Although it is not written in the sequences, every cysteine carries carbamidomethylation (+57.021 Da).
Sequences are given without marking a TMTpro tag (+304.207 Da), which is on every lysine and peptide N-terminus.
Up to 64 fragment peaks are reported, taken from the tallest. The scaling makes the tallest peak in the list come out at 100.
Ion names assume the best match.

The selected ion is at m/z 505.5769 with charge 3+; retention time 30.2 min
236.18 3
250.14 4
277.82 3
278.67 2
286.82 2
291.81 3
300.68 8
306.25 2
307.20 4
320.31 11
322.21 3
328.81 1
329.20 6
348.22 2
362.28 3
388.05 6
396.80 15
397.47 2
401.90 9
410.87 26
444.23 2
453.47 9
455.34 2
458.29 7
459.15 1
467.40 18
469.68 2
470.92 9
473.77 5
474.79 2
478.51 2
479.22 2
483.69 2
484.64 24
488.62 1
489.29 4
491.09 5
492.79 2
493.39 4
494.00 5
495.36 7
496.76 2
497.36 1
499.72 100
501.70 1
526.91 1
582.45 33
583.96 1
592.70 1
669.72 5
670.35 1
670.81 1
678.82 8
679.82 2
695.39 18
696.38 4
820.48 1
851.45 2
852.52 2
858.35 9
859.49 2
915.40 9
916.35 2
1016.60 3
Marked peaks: 300.68 (b3^2); 320.31 (b4-H2O^2); 362.28 (b1); 401.90 (b5-H2O^2); 410.87 (b5^2); 467.40 (b6^2); 495.36 (y3); 499.72 (p-H2O^3); 582.45 (y4); 695.39 (y5); 696.38 (y5 iso1); 858.35 (y6); 859.49 (y6 iso1); 915.40 (y7); 916.35 (y7 iso1); 1016.60 (y8)
Likeliest peptide: GHTGYLSCCR [almost certain, 99%]
Mods: only the fixed ones | Formula: C56[13C]7H100N18[15N]2O19S2 | Monoisotopic mass: 1513.7091 Da | Error: -0.1 ppm | Matched intensity: 60% | Cleavage: one end was not made by the enzyme | Order taken from the database: C8-R10

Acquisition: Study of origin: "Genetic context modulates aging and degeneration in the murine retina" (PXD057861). The material is from Mus musculus. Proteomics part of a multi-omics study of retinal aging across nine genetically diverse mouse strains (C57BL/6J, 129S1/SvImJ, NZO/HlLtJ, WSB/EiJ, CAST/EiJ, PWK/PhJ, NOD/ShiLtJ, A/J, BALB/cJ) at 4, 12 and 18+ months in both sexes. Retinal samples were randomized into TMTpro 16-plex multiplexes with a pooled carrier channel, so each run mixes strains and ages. The sample: material: retina; mixed conditions: nine mouse strains at 4, 12 and 18 months, both sexes, plus pooled carrier channel. Proteolysis was carried out with trypsin. Acquisition: CID on Orbitrap Eclipse. Low-resolution MS/MS; allow 0.5 m/z on fragment masses.